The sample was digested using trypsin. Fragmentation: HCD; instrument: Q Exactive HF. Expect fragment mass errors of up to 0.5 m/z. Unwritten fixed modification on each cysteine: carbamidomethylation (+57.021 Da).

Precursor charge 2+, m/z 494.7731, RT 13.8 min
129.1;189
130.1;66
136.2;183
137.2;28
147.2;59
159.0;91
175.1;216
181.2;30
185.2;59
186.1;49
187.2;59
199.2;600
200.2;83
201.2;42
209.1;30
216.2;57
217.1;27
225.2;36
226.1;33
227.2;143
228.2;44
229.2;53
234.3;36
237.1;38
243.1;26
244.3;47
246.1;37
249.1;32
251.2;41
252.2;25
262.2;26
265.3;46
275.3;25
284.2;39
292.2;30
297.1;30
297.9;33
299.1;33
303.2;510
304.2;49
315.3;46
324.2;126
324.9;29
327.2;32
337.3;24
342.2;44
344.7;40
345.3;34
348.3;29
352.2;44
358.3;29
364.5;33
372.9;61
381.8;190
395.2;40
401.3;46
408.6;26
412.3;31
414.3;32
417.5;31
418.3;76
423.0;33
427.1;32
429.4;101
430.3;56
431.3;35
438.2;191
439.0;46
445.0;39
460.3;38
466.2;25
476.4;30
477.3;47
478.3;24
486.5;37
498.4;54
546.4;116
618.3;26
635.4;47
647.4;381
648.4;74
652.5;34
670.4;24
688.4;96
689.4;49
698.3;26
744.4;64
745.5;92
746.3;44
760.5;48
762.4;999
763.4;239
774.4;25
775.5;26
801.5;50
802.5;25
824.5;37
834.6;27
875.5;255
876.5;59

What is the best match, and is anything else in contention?
LLDTQDKR (confidence 0.99)

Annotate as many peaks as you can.
762.4 y6, 199.2 a2, 303.2 y2, 647.4 y5, 875.5 y7, 763.4 y6 M+1, 175.1 y1, 438.2 y7²⁺, 381.8 y6²⁺, 227.2 b2, 324.2 b3-H2O, 546.4 y4, 429.4 y7-H2O²⁺, 745.5 y6-NH3, 418.3 y3, 648.4 y5 M+1, 744.4 y6-H2O, 876.5 y7 M+1, 746.3 y6-NH3 M+1, 342.2 b3

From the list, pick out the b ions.
b2 and b3.

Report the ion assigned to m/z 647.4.
The peak at m/z 647.4 belongs to y5, i.e. the last 5 residues (TQDKR), charge 1+.

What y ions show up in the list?
y1, y2, y3, y4, y5, y6 and y7.